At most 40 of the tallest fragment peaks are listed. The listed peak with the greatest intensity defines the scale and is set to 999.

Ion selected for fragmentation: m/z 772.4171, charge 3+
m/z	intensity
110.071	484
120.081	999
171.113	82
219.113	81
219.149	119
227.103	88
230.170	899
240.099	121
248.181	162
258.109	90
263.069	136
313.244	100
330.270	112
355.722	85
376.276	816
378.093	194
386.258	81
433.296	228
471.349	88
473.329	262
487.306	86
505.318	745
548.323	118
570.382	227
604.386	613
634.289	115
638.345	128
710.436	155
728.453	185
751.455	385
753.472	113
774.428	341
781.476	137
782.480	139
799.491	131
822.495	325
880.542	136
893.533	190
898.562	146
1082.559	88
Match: EQLK(tmt)AVM(ox)DDFAAFVEK(tmt) (prob. 0.99)
Mods: a TMT 6/10/11-plex tag on K4, oxidation on M7 and a TMT 6/10/11-plex tag on K16
Elemental formula: C99[13C]8H169N21[15N]2O31S
Monoisotopic mass: 2314.2285 Da
Matched intensity: 70%
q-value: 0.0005
Protein: Albumin (ALB, P02768)
Taxon: Homo sapiens
Measured neutral mass: 2314.229 Da
Residues the ladder does not order: E1-Q2, L3-K4, M7-F10
Ions assigned: 376.276 is y1 | 505.318 is y2 | 604.386 is y3 | 751.455 is y4 | 822.495 is y5 | 893.533 is y6 | 258.109 is b2 | 728.453 is b4 | 799.491 is b5 | 898.562 is b6 | 487.306 is y2-H2O | 240.099 is b2-H2O | 710.436 is b4-H2O | 355.722 is b4-H2O 2+ | 781.476 is b5-H2O | 880.542 is b6-H2O | 171.113 is int AV | 219.113 is int FA | 263.069 is int M(ox)D | 471.349 is int LK(tmt) | 120.081 is imm F | 230.170 is intact tag | 782.480 is b5-H2O isotope

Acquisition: Origin (species): Homo sapiens. Sample conditions: material: vitreous humor. The digestion used trypsin. Acquired on Orbitrap Exploris 480 with HCD.